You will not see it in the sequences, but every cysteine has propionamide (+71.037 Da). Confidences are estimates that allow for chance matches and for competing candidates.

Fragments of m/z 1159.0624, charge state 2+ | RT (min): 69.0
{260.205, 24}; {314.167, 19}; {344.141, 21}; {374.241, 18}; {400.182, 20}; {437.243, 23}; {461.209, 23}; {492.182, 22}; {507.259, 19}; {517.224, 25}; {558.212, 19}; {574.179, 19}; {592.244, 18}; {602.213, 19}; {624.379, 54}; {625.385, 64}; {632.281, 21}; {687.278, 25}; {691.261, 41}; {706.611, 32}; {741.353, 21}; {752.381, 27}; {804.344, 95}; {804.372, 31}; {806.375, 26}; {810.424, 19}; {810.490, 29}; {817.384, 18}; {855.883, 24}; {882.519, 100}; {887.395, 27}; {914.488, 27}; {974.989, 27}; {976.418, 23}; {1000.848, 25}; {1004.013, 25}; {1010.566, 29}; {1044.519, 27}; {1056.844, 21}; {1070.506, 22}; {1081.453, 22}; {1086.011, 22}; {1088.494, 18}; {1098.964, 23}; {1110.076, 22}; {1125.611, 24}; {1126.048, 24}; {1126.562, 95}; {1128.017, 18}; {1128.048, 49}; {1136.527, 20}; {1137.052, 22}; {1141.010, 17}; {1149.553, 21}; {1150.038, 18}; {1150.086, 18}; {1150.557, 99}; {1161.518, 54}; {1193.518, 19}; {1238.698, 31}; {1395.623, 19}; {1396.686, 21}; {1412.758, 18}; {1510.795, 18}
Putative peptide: VEDM[Oxidation]AELTCLN[Deamidated]EASVLHNLK [fairly confident]
Modifications: oxidation on M4 and deamidation on N11
Explained intensity: 28%
Cleavages seen: 10 of 19
Annotated peaks:
{260.205, 24} "n/a"; {314.167, 19} "n/a"; {344.141, 21} "b3"; {374.241, 18} "y3"; {400.182, 20} "n/a"; {437.243, 23} "n/a"; {461.209, 23} "internal M[Oxidation]AEL"; {492.182, 22} "n/a"; {507.259, 19} "n/a"; {517.224, 25} "n/a"; {558.212, 19} "n/a"; {574.179, 19} "n/a"; {592.244, 18} "n/a"; {602.213, 19} "n/a"; {624.379, 54} "y5"; {625.385, 64} "n/a"; {632.281, 21} "n/a"; {687.278, 25} "n/a"; {691.261, 41} "b6"; {706.611, 32} "n/a"; {741.353, 21} "n/a"; {752.381, 27} "n/a"; {804.344, 95} "b7"; {804.372, 31} "n/a"; {806.375, 26} "n/a"; {810.424, 19} "n/a"; {810.490, 29} "y7"; {817.384, 18} "n/a"; {855.883, 24} "n/a"; {882.519, 100} "n/a"; {887.395, 27} "b8-H2O"; {914.488, 27} "n/a"; {974.989, 27} "n/a"; {976.418, 23} "n/a"; {1000.848, 25} "n/a"; {1004.013, 25} "n/a"; {1010.566, 29} "y9"; {1044.519, 27} "n/a"; {1056.844, 21} "n/a"; {1070.506, 22} "n/a"; {1081.453, 22} "n/a"; {1086.011, 22} "b19++"; {1088.494, 18} "n/a"; {1098.964, 23} "n/a"; {1110.076, 22} "n/a"; {1125.611, 24} "y10"; {1126.048, 24} "n/a"; {1126.562, 95} "n/a"; {1128.017, 18} "n/a"; {1128.048, 49} "n/a"; {1136.527, 20} "n/a"; {1137.052, 22} "n/a"; {1141.010, 17} "n/a"; {1149.553, 21} "n/a"; {1150.038, 18} "precursor-H2O++"; {1150.086, 18} "n/a"; {1150.557, 99} "precursor-NH3++"; {1161.518, 54} "n/a"; {1193.518, 19} "n/a"; {1238.698, 31} "y11"; {1395.623, 19} "n/a"; {1396.686, 21} "n/a"; {1412.758, 18} "n/a"; {1510.795, 18} "n/a"

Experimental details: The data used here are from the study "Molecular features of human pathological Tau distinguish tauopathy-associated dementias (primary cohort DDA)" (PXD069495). In terms of species, the sample is from Homo sapiens. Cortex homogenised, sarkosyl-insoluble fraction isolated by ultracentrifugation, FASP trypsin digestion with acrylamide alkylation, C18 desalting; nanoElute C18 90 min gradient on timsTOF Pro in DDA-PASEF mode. Conditions of this sample: material: cerebral cortex; clinical group: chronic traumatic encephalopathy; extract: sarkosyl-insoluble fraction. Protease used: trypsin. The instrument used was timsTOF Pro.